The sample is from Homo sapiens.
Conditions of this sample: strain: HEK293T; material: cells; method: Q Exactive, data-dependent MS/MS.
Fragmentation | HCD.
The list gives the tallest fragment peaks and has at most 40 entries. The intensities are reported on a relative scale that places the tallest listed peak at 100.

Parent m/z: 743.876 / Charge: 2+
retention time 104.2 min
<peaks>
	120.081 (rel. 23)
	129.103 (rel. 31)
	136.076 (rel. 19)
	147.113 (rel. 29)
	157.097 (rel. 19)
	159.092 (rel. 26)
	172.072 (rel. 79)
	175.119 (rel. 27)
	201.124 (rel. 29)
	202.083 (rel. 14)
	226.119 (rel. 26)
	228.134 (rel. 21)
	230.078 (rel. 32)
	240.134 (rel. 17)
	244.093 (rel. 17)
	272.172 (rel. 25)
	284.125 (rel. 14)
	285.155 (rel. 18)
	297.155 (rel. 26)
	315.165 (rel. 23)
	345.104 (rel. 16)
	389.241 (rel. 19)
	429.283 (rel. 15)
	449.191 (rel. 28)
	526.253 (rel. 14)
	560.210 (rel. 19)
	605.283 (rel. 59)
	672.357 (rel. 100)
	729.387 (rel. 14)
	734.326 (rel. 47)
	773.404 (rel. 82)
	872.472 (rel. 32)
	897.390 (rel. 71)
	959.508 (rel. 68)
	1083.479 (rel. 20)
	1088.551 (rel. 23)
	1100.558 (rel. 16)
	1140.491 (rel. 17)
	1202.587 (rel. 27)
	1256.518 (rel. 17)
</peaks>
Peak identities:
672.357	y6
773.404	y7
172.072	b2
959.508	y9
872.472	y8
129.103	y1-H2O
147.113	y1
1202.587	y11
1088.551	y10
389.241	y3
285.155	b3
526.253	int(PADLE)
284.125	int(PAD)
Call: GNLNESVTPADLEK 99%
Mods: none
Chemical formula: C62H103N17O25
Calculated monoisotopic mass: 1485.7311 Da
Intensity explained: 44%
Backbone bonds with an ion: 9 of 13
Protein match: Insulin-like growth factor 2 mRNA-binding protein 1 (IGF2BP1, Q9NZI8)
Protein positions: 7-20
Taxon: Homo sapiens
Probable second peptide in the scan: NDDGWYEGVC(+57.02)NR/2 at m/z 742.80, with y1 175.119, b2 230.078, b3 345.104, y3 449.191, y5 605.283, y6 734.326, y7 897.390, y9 1140.491